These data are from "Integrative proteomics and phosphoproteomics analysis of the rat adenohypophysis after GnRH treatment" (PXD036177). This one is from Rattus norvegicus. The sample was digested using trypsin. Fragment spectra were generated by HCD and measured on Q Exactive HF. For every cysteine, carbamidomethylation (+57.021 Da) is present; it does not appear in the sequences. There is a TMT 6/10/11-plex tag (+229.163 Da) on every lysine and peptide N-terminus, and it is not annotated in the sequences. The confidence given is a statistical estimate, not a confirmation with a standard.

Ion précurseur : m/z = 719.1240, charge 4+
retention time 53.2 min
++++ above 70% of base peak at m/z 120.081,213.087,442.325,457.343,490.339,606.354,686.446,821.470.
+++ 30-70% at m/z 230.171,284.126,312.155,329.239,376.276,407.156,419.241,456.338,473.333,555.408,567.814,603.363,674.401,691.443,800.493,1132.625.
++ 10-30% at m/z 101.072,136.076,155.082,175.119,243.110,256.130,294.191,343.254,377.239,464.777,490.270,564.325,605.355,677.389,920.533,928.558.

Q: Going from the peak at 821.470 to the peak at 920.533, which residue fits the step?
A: A residue mass of 99.068, that of valine (V), matches the observed gap of 99.063.

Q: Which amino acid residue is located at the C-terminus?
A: Residue: arginine (R).

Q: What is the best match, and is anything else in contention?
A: FLPVNQQASEDPGEPDVFAIAPFR
Confidence: 99%

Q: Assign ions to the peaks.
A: y1 +R (175.119); y3 +PF (419.241); y5 +IA (603.363); y6 +A (674.401); y7 +F (821.470); y8 +V (920.533); y10 +PD (1132.625); b1 +F (377.239); b4 +LPV (686.446); b5 +N (800.493); internal PGE (284.126); internal PDV (312.155); immonium Q (101.072); immonium F (120.081); cleaved tag (230.171)

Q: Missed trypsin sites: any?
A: None.

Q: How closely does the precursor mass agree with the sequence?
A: The calculated m/z equals 719.1222; accordingly, the error equals +2.4 ppm.

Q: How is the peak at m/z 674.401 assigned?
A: The ion observed at m/z 674.401 is y6. It represents the last 6 residues (AIAPFR), charge 1+.